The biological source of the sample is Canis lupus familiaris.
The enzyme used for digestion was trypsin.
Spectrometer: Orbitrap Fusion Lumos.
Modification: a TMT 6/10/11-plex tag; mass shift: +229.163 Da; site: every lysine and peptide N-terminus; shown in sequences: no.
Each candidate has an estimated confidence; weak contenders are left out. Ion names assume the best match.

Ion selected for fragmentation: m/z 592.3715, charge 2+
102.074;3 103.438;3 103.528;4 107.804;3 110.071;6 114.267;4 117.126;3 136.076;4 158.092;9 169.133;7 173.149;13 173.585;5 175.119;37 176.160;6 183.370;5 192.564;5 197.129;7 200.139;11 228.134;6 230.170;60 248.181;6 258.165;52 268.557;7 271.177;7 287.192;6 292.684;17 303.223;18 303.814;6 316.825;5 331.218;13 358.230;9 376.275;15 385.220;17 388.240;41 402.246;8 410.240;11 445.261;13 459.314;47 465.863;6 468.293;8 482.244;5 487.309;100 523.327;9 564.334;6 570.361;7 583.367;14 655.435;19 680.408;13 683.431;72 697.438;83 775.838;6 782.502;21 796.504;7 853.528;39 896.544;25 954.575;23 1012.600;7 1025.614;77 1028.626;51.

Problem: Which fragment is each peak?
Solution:
175.119	y1
402.246	y3
697.438	y6
796.504	y7
853.528	y8
331.218	b1
388.240	b2
487.309	b3
683.431	b5
782.502	b6
896.544	b7
158.092	y1-NH3
271.177	y2-NH3
385.220	y3-NH3
680.408	y6-NH3
303.223	a1
459.314	a3
655.435	a5
583.367	prec-H2O^2
169.133	internal VP-CO
197.129	internal VP
200.139	internal NL-CO
228.134	internal NL
410.240	internal PVVN
523.327	internal PVVNL
230.170	whole tag

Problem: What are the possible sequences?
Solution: TGVPVVNLR
Match probability: 0.99
Lower-ranked matches: none

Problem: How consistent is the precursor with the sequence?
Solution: The error is -0.3 ppm, given a calculated m/z of 592.3716.

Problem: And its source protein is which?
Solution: Collagen alpha-1(XVIII) chain (A0A8C0MMP1), residues 1601 to 1609; it is shared, with other genes numbering 9.